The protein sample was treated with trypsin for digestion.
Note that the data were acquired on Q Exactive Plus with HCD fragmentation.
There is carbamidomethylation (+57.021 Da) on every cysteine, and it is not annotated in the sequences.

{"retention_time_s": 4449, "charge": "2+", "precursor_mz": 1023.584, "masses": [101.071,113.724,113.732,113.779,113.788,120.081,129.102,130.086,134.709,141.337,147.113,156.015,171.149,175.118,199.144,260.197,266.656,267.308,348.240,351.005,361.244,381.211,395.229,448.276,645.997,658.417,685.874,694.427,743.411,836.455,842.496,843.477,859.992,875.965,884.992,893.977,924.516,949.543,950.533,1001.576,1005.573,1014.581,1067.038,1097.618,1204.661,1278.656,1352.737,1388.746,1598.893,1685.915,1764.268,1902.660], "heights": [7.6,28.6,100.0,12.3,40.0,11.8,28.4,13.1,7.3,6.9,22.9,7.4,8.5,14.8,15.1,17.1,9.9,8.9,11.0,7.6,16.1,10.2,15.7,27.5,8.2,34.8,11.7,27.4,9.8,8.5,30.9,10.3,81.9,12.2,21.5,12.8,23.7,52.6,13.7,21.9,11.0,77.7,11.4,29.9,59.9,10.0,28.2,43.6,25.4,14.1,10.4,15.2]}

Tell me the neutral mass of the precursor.
2045.153 Da, i.e. (m/z − 1.00728) × 2.

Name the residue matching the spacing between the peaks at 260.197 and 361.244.
Measured gap 101.047 versus residue mass 101.048: a match to threonine (T).

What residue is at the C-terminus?
Lysine, written K.

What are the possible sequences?
VVEPLRPSAPGTPSPLSTIK [high]

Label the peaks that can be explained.
129.10 is y1-H2O; 130.09 is y1-NH3; 147.11 is y1; 171.15 is a2; 199.14 is b2; 260.20 is y2; 361.24 is y3; 395.23 is internal PSPL; 448.28 is y4; 658.42 is y6; 685.87 is b14-H2O²⁺; 694.43 is b6; 743.41 is b15²⁺; 842.50 is y8; 843.48 is b17²⁺; 859.99 is y17²⁺; 884.99 is b18-H2O²⁺; 893.98 is b18²⁺; 924.52 is y18²⁺; 949.54 is b9; 950.53 is b19²⁺; 1014.58 is prec-H2O²⁺; 1097.62 is y11; 1204.66 is b12; 1352.74 is y14; 1388.75 is b14; 1598.89 is b16; 1685.92 is b17

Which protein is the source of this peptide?
phosphoribosylformylglycinamidine synthase (AXG93_2015s1190, A0A176W4C9), residues 391 to 410.

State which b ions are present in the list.
b2, b6, b9, b12, b14, b15, b16, b17, b18 and b19.